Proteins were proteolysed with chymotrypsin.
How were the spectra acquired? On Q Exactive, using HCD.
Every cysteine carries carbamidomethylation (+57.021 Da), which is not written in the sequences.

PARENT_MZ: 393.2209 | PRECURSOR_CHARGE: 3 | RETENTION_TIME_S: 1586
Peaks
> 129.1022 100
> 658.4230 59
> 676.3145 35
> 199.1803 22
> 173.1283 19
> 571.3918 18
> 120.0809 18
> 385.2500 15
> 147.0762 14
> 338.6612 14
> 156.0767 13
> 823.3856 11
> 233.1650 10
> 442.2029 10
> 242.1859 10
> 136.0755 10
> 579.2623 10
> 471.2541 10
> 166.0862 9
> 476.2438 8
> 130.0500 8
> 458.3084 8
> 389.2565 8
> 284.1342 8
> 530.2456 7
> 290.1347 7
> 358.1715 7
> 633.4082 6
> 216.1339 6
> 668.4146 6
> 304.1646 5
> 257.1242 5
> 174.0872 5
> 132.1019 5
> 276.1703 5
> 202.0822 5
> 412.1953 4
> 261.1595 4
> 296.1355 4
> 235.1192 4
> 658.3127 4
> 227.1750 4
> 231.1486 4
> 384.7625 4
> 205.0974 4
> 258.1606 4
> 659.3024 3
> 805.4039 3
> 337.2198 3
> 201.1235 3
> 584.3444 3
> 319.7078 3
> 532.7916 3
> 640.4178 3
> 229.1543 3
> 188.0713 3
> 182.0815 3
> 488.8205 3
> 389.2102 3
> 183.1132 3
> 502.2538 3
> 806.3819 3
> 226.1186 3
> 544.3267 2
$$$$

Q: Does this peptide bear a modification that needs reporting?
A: No, there is none to report.

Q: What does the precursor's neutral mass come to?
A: 1176.641 Da [(m/z − 1.00728) × 3].

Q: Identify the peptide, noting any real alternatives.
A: {"ILKFPHSAHQ": "99%"}

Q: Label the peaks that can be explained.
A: 676.31 y6, 199.18 a2, 120.08 immonium F, 147.08 y1, 338.66 y6++, 823.39 y7, 442.20 y4, 579.26 y5, 476.24 y8++, 130.05 y1-NH3, 389.26 int. LKF, 284.13 y2, 530.25 int. PHSAH, 290.13 y5++, 412.20 y7++, 296.14 int. HSA, 227.18 b2

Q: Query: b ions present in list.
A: b2.

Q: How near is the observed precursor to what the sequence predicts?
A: With a calculated m/z of 393.2207, the error comes to +0.4 ppm.

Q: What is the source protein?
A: Large ribosomal subunit protein eL14 (RPL14, P50914), residues 61 to 70.

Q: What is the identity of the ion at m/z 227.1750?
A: m/z: 227.1750 | Ion: b2 | Description: the first 2 residues (IL), charge 1+